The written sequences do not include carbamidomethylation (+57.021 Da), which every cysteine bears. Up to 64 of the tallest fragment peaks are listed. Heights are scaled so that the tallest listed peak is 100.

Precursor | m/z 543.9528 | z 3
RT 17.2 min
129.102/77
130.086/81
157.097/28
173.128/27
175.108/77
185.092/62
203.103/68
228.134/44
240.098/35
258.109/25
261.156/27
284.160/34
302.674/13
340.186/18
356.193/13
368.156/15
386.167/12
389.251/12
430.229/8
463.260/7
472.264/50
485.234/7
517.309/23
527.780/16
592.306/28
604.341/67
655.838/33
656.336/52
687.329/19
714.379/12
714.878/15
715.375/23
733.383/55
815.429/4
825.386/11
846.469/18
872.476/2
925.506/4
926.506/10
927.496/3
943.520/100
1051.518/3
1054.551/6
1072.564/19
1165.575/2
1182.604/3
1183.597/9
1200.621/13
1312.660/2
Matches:
- TTVQQEPLESGAKNK [near certain, 99%]
Intensity explained: 93%; Bond coverage: 10 of 14; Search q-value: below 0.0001; Source protein: YLP motif-containing protein 1 (YLPM1, P49750); Residues: 258-272; Order not shown by the fragments: V3-Q4, G11-A12, N14-K15
Labelled peaks: y9 at 943.520 | y1-NH3 at 130.086 | a2 at 175.108 | y1-H2O at 129.102 | b2 at 203.103 | y6 at 604.341 | b2-H2O at 185.092 | y7 at 733.383 | y12-NH3^2 at 656.336 | y9^2 at 472.264 | internal-VQ at 228.134 | internal-QE-H2O at 240.098 | b3-H2O at 284.160 | y12-H2O^2 at 655.838 | y11-NH3^2 at 592.306 | y2 at 261.156 | internal-QE at 258.109 | y5 at 517.309 | y7-H2O at 715.375 | b6 at 687.329 | y10 at 1072.564 | y8 at 846.469 | internal-EPL at 340.186 | y10-H2O^2 at 527.780 | y13^2 isotope at 714.878 | internal-QQE-H2O at 368.156 | y6^2 at 302.674 | y11 at 1200.621 | internal-VQQ at 356.193 | internal-QQE at 386.167 | y3 at 389.251 | y13^2 at 714.379 | y11-NH3 at 1183.597 | b4 at 430.229 | y9-H2O^2 at 463.260 | internal-VQQE at 485.234 | y10-H2O at 1054.551 | y9-H2O at 925.506 | precursor^2 at 815.429 | y11-H2O at 1182.604

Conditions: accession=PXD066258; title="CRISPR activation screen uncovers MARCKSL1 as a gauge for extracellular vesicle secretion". The sample is from Homo sapiens. Protein cleavage by trypsin. Ions fragmented via HCD.